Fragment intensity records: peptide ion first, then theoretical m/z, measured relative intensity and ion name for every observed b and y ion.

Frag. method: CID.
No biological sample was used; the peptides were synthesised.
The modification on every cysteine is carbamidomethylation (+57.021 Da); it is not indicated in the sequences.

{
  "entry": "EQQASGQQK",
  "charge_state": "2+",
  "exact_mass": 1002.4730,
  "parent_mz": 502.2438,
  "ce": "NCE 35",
  "mass": [258.1085, 457.2041, 460.2514, 386.1670, 857.3748, 274.1454, 275.1714, 746.3792, 403.2299, 729.3162, 437.7225, 874.4377, 618.3206, 547.2834, 230.6293, 601.2576, 147.1128, 544.2361],
  "I": [100, 35, 23, 13, 12, 11, 11, 10, 10, 9, 9, 8, 6, 6, 6, 5, 3, 2],
  "ion": ["b2", "b4", "y4", "b3", "b8", "y5(2+)", "y2", "y7", "y3", "b7", "y8(2+)", "y8", "y6", "y5", "y4(2+)", "b6", "y1", "b5"]
}

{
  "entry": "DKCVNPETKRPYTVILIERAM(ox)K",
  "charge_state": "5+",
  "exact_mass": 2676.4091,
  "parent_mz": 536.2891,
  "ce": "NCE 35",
  "mass": [612.3572, 687.7224, 639.0084, 503.2282, 617.2712, 601.3137, 595.3523, 650.3290, 495.2943, 719.7173, 521.2864, 655.3715, 725.4103, 725.7366, 763.4131, 544.8284, 438.7522, 578.6747, 404.1598, 901.4669, 844.4418, 844.9249, 843.3665, 422.1869, 472.7108, 563.6190, 397.2373, 714.3239, 382.2102, 261.1469, 309.1392, 958.0089, 876.4971, 244.1292, 812.1030, 663.3351, 410.2083, 771.7510, 217.4479, 442.5592, 365.1853, 357.6656, 330.5319, 758.7595, 358.1746, 944.4142, 294.1482, 451.5917, 989.5812, 803.4609, 1072.5092, 183.0963, 252.1178, 867.5084, 363.5547, 255.1425, 530.5962, 1088.6497, 982.5535, 535.9764, 174.4337, 1137.6356, 536.7582, 1228.6102, 1031.0798, 1189.6973, 1281.6984, 1192.6414],
  "I": [100, 79, 34, 26, 26, 25, 22, 22, 21, 21, 18, 16, 13, 13, 11, 10, 9, 9, 8, 8, 8, 8, 8, 7, 7, 6, 6, 6, 6, 6, 5, 5, 5, 5, 5, 4, 4, 3, 3, 3, 3, 3, 3, 3, 2, 2, 2, 2, 2, 1, 1, 1, 1, 1, 1, 1, 1, 1, 1, 1, 1, 1, 1, 1, 1, 1, 1, 1],
  "ion": ["y15(3+)", "y17(3+)", "b16(3+)", "b4", "b5", "b15(3+)", "y10(2+)", "y5", "y8(2+)", "b18(3+)", "y4", "y16(3+)", "y12(2+)", "y18(3+)", "y6", "y9(2+)", "y7(2+)", "y14(3+)", "b3", "b15(2+)", "b21(3+)", "b14(2+)", "b7", "b7(2+)", "b8(2+)", "b14(3+)", "y10(3+)", "b6", "y6(2+)", "y4(2+)", "b5(2+)", "b16(2+)", "y7", "b2", "y20(3+)", "b11(2+)", "b10(3+)", "b19(3+)", "y5(3+)", "b11(3+)", "y3", "b6(2+)", "y8(3+)", "y19(3+)", "b9(3+)", "b8", "y2", "y11(3+)", "y8", "y13(2+)", "b9", "y3(2+)", "b4(2+)", "y14(2+)", "y9(3+)", "y6(3+)", "b13(3+)", "y9", "y16(2+)", "y13(3+)", "y4(3+)", "y19(2+)", "b9(2+)", "b10", "y17(2+)", "y10", "y21(2+)", "b20(2+)"]
}

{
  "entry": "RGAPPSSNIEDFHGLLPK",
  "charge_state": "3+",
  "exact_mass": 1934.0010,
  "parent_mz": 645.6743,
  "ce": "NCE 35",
  "mass": [846.4286, 789.8866, 767.3795, 1055.5520, 527.3552, 636.3044, 926.5094, 244.1656, 528.2797, 704.8339, 664.4141, 440.7354, 1124.5331, 406.2449, 357.2496, 566.3045, 880.4636, 463.7584, 332.7107, 285.1670, 811.4825, 584.8217, 505.2567, 382.2197, 1271.6014, 283.6559, 894.9550, 685.3591, 1009.5061, 861.4465, 470.3337, 825.9279, 562.7702, 1168.6361, 384.1934, 889.9572, 479.2725, 777.4016, 214.1299, 240.1399, 1408.6604, 728.8752, 1282.6790, 264.1812, 1369.7111, 1456.7430, 327.1719],
  "I": [100, 68, 36, 28, 21, 21, 20, 18, 16, 15, 13, 11, 11, 11, 9, 9, 9, 9, 8, 8, 7, 7, 7, 6, 5, 5, 5, 4, 4, 4, 4, 4, 4, 3, 3, 2, 2, 2, 1, 1, 1, 1, 1, 1, 1, 1, 1],
  "ion": ["b16(2+)", "b15(2+)", "b8", "y9", "y5", "b12(2+)", "y8", "y2", "y9(2+)", "b13(2+)", "y6", "b9(2+)", "b11", "y7(2+)", "y3", "b6", "b9", "y8(2+)", "y6(2+)", "b3", "y7", "y10(2+)", "b10(2+)", "b4", "b12", "b6(2+)", "b17(2+)", "y12(2+)", "b10", "y16(2+)", "y4", "y15(2+)", "b11(2+)", "y10", "b8(2+)", "y17(2+)", "b5", "y14(2+)", "b2", "b5(2+)", "b13", "y13(2+)", "y11", "y5(2+)", "y12", "y13", "b7(2+)"]
}

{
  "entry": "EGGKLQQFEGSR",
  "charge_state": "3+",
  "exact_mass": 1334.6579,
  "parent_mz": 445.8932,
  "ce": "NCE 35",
  "mass": [362.1747, 319.1725, 595.2834, 723.3420, 298.1454, 448.2150, 426.2039, 482.7460, 224.6112, 262.1510, 175.1190, 613.3304, 575.3042, 307.1689, 509.2536, 371.1981, 546.7935, 603.8149, 244.0928, 243.1396, 485.2718, 581.2804, 187.0713, 372.1878, 444.7323, 741.3890, 851.4006],
  "I": [100, 90, 74, 51, 39, 20, 13, 13, 6, 3, 3, 2, 2, 2, 1, 1, 1, 1, 1, 1, 1, 1, 1, 1, 1, 1, 1],
  "ion": ["y6(2+)", "y3", "y5", "y6", "y5(2+)", "y4", "y7(2+)", "y8(2+)", "y4(2+)", "y2", "y1", "b6", "y10(2+)", "b6(2+)", "b9(2+)", "b7(2+)", "y9(2+)", "y11(2+)", "b3", "b5(2+)", "b5", "b11(2+)", "b2", "b4", "b8(2+)", "b7", "y7"]
}

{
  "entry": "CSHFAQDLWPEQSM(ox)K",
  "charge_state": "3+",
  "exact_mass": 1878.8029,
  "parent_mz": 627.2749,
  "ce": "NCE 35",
  "mass": [573.2453, 735.3342, 368.1707, 959.4040, 1145.4833, 461.2104, 480.2056, 921.4135, 867.3560, 517.7524, 750.3223, 846.3199, 509.2388, 638.2814, 381.1802, 423.6636, 621.7717, 686.2930, 748.3480, 603.2344, 731.2930, 639.2952, 816.8774, 294.1482, 255.1230, 366.1501, 248.0699, 1034.4976, 385.1289],
  "I": [100, 84, 38, 21, 17, 17, 13, 11, 4, 4, 3, 2, 2, 2, 2, 2, 1, 1, 1, 1, 1, 1, 1, 1, 1, 1, 1, 1, 1],
  "ion": ["b9(2+)", "y6", "y6(2+)", "b8", "b9", "y7(2+)", "b8(2+)", "y7", "b14(2+)", "y8(2+)", "b12(2+)", "b7", "y4", "y5", "y3", "b7(2+)", "b10(2+)", "b11(2+)", "y12(2+)", "b5", "b6", "y10(2+)", "y13(2+)", "y2", "y4(2+)", "b6(2+)", "b2", "y8", "b3"]
}

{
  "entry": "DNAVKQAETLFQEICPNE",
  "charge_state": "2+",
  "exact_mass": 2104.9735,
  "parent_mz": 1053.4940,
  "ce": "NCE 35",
  "mass": [1587.8013, 1036.4404, 519.1868, 1747.8319, 889.3720, 359.1561, 1217.6161, 1345.6747, 1070.5476, 856.4159, 1250.5721, 1474.7173, 1149.5245, 761.3134, 957.4636, 1379.6147, 727.3734, 632.2708, 979.9675, 656.3362, 874.4196, 1450.6519, 1706.8054, 400.1827, 794.4043, 903.4406, 853.9064, 1578.7104, 938.9591, 995.9806, 737.8622, 528.2776, 301.1143, 673.3409, 609.3117, 479.2354, 1805.8738],
  "I": [100, 100, 97, 68, 60, 59, 44, 39, 37, 35, 34, 25, 23, 23, 22, 14, 12, 11, 11, 10, 8, 8, 7, 7, 7, 6, 6, 6, 6, 5, 3, 3, 2, 2, 1, 1, 1],
  "ion": ["b14", "y8", "y4", "b15", "y7", "y3", "b11", "b12", "b10", "b8", "y10", "b13", "y9", "y6", "b9", "y11", "b7", "y5", "b17(2+)", "b6", "b15(2+)", "y12", "y14", "b4", "b14(2+)", "y15(2+)", "y14(2+)", "y13", "y16(2+)", "y17(2+)", "b13(2+)", "b5", "b3", "b12(2+)", "b11(2+)", "b9(2+)", "y15"]
}

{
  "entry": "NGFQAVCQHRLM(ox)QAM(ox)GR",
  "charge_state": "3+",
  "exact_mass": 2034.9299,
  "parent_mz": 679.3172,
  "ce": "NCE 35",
  "mass": [859.4058, 795.3765, 710.3237, 759.8580, 319.1401, 566.2791, 630.3084, 497.7497, 617.3042, 932.9400, 518.2358, 656.3224, 729.8401, 578.2715, 1042.4523, 838.3910, 447.1987, 905.3934, 521.7298, 1131.5510, 931.4164, 419.6991, 725.3069, 829.3879, 450.2129, 777.3348, 793.8694, 379.1758, 232.1404, 1259.6096, 289.6394, 363.1571],
  "I": [100, 79, 58, 52, 30, 24, 14, 12, 11, 8, 7, 6, 6, 5, 5, 5, 4, 4, 3, 3, 3, 3, 2, 2, 2, 2, 1, 1, 1, 1, 1, 1],
  "ion": ["y14(2+)", "y13(2+)", "y11(2+)", "y12(2+)", "b3", "y9(2+)", "y10(2+)", "y8(2+)", "b6", "y15(2+)", "b5", "b11(2+)", "b12(2+)", "y5", "b9", "y7", "b4", "b8", "b9(2+)", "y9", "b16(2+)", "y7(2+)", "y6", "b14(2+)", "y4", "b7", "b13(2+)", "y3", "y2", "y10", "y5(2+)", "y6(2+)"]
}

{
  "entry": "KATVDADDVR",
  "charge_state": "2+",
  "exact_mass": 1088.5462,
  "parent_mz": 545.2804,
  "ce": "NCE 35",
  "mass": [816.3734, 274.1874, 961.4585, 890.4214, 690.3053, 575.2784, 515.2824, 701.3464, 389.2143, 789.3737, 175.1190, 400.2554, 200.1394, 504.2412, 915.4418, 586.3195, 258.1448, 301.1870, 481.2329, 445.7143, 458.2245, 395.1905, 288.1428],
  "I": [100, 94, 14, 13, 9, 9, 6, 6, 6, 5, 4, 3, 2, 1, 1, 1, 1, 1, 1, 1, 1, 1, 1],
  "ion": ["b8", "y2", "y9", "y8", "y6", "y5", "b5", "b7", "y3", "y7", "y1", "b4", "b2", "y4", "b9", "b6", "b5(2+)", "b3", "y9(2+)", "y8(2+)", "b9(2+)", "y7(2+)", "y5(2+)"]
}

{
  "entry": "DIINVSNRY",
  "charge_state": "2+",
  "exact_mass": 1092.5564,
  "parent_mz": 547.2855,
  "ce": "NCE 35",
  "mass": [539.2573, 752.3686, 456.2453, 456.7485, 433.2299, 555.3137, 229.1183, 865.4526, 342.2024, 912.4897, 638.3256, 452.2252, 642.3457, 182.0812, 338.1823, 756.3887, 489.7720, 270.1323, 978.5367],
  "I": [100, 49, 40, 40, 38, 24, 22, 22, 19, 19, 17, 13, 5, 5, 3, 2, 1, 1, 1],
  "ion": ["y4", "y6", "b4", "b8(2+)", "y7(2+)", "b5", "b2", "y7", "b3", "b8", "y5", "y3", "b6", "y1", "y2", "b7", "y8(2+)", "y4(2+)", "y8"]
}

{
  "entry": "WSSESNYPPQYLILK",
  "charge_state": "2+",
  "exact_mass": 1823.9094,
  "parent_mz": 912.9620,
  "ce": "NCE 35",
  "mass": [971.5924, 854.3315, 1134.6558, 1335.7307, 1248.6987, 874.5397, 1565.7271, 486.2999, 486.3650, 776.4063, 649.4283, 1678.8112, 691.2682, 1452.6431, 1464.7733, 951.3843, 777.4869, 373.2809, 668.3690, 1339.5590, 490.1932, 1551.8053, 1176.4956, 577.2253, 567.8315, 624.8530, 260.1969, 274.1186, 1638.8374, 361.1506],
  "I": [100, 16, 14, 7, 6, 5, 3, 3, 3, 3, 3, 2, 2, 2, 2, 2, 2, 2, 2, 1, 1, 1, 1, 1, 1, 1, 1, 1, 1, 1],
  "ion": ["y8", "b7", "y9", "y11", "y10", "y7", "b13", "y8(2+)", "y4", "y13(2+)", "y5", "b14", "b6", "b12", "y12", "b8", "y6", "y3", "y11(2+)", "b11", "b4", "y13", "b10", "b5", "y9(2+)", "y10(2+)", "y2", "b2", "y14", "b3"]
}

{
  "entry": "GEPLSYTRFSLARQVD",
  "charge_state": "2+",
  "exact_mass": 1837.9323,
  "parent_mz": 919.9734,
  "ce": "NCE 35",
  "mass": [826.9414, 853.4547, 803.9205, 739.8912, 788.4261, 647.3035, 935.4945, 904.4523, 891.4626, 701.3940, 748.3512, 1251.6368, 1322.6740, 721.8730, 588.3100, 1051.5208, 1138.5527, 678.3569, 517.2729, 626.3220, 778.4150, 546.3015, 1478.7750, 284.1241, 596.8253, 1192.6433, 484.2402, 526.2640, 1091.5956, 468.2509, 1355.7067, 361.1718, 397.2082, 1442.7386, 1652.8755, 1606.8336],
  "I": [100, 33, 26, 16, 6, 6, 6, 5, 4, 4, 3, 3, 3, 3, 2, 2, 2, 2, 2, 2, 1, 1, 1, 1, 1, 1, 1, 1, 1, 1, 1, 1, 1, 1, 1, 1],
  "ion": ["y14(2+)", "b15(2+)", "b14(2+)", "b13(2+)", "y7", "b6", "y8", "b8", "y15(2+)", "y6", "b7", "b11", "b12", "y12(2+)", "y5", "b9", "b10", "y11(2+)", "y4", "b11(2+)", "y13(2+)", "y9(2+)", "b13", "b3", "y10(2+)", "y10", "b5", "b9(2+)", "y9", "y8(2+)", "y11", "y3", "b4", "y12", "y14", "b14"]
}

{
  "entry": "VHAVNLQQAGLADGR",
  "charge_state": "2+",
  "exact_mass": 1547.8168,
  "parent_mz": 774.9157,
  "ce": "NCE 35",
  "mass": [1312.6968, 1142.5913, 915.4643, 588.3100, 725.3815, 1241.6597, 659.3471, 659.3491, 1317.6909, 308.1717, 634.3671, 961.5214, 1028.5483, 787.4057, 237.1346, 890.4843, 1131.6270, 762.4257, 1202.6641, 407.2401, 418.2045, 232.1404, 521.2831, 347.1674, 1018.5428, 531.2885, 1374.7124, 566.3171, 656.8521, 514.7778, 330.1772, 687.8599, 458.2358, 394.2065, 621.3335, 481.2643],
  "I": [100, 88, 56, 50, 48, 45, 41, 41, 41, 39, 38, 35, 31, 31, 28, 28, 24, 22, 20, 19, 17, 17, 14, 13, 10, 10, 3, 3, 3, 1, 1, 1, 1, 1, 1, 1],
  "ion": ["y13", "y11", "y9", "y6", "y14(2+)", "y12", "y7", "b13(2+)", "b13", "b3", "b6", "b9", "y10", "y8", "b2", "b8", "b11", "b7", "b12", "b4", "y4", "y2", "b5", "y3", "b10", "y5", "b14", "b11(2+)", "y13(2+)", "y10(2+)", "y7(2+)", "b14(2+)", "y9(2+)", "y8(2+)", "y12(2+)", "b9(2+)"]
}

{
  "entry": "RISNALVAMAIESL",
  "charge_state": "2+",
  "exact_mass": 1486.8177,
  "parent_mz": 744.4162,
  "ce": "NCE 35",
  "mass": [754.4570, 678.8688, 635.3528, 570.8315, 514.2895, 956.5346, 1027.5717, 1140.6558, 825.4941, 532.2977, 734.3753, 663.3382, 655.3886, 478.7709, 542.3045, 833.4437, 348.1765, 1269.6984, 461.2606, 413.2507, 946.5278, 471.2674, 219.1339, 1017.5649, 1131.6078, 377.7321, 357.2245, 1218.6399, 270.1924, 1356.7303, 1331.7239],
  "I": [100, 99, 97, 90, 83, 81, 59, 50, 45, 40, 36, 30, 25, 19, 17, 17, 16, 15, 14, 9, 5, 4, 3, 2, 2, 2, 1, 1, 1, 1, 1],
  "ion": ["b7", "b13(2+)", "b12(2+)", "b11(2+)", "b10(2+)", "b9", "b10", "b11", "b8", "y5", "y7", "y6", "b6", "b9(2+)", "b5", "y8", "y3", "b12", "y4", "b8(2+)", "y9", "b4", "y2", "y10", "y11", "b7(2+)", "b3", "y12", "b2", "b13", "y13"]
}

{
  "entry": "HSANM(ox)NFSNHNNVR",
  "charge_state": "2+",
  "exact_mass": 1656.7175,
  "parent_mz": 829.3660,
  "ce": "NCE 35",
  "mass": [760.8366, 717.3206, 753.3751, 502.2732, 639.3322, 840.4071, 1101.5184, 1483.6132, 987.4755, 1156.4589, 1019.4000, 818.3250, 1362.5968, 1433.6339, 1248.5538, 1384.5447, 410.1783, 388.2303, 905.3571, 742.3102, 671.2566, 296.1353, 274.1874, 557.2137, 551.2629, 453.1822, 1270.5018, 1520.6659, 420.7072, 624.7806, 510.2036],
  "I": [100, 61, 43, 38, 37, 36, 33, 25, 24, 21, 20, 17, 17, 17, 14, 9, 8, 8, 8, 8, 6, 6, 5, 4, 3, 3, 2, 2, 1, 1, 1],
  "ion": ["y13(2+)", "y12(2+)", "y6", "y4", "y5", "y7", "y9", "b13", "y8", "b10", "b9", "b7", "y11", "y12", "y10", "b12", "b4", "y3", "b8", "b13(2+)", "b6", "b3", "y2", "b5", "y9(2+)", "b8(2+)", "b11", "y13", "y7(2+)", "y10(2+)", "b9(2+)"]
}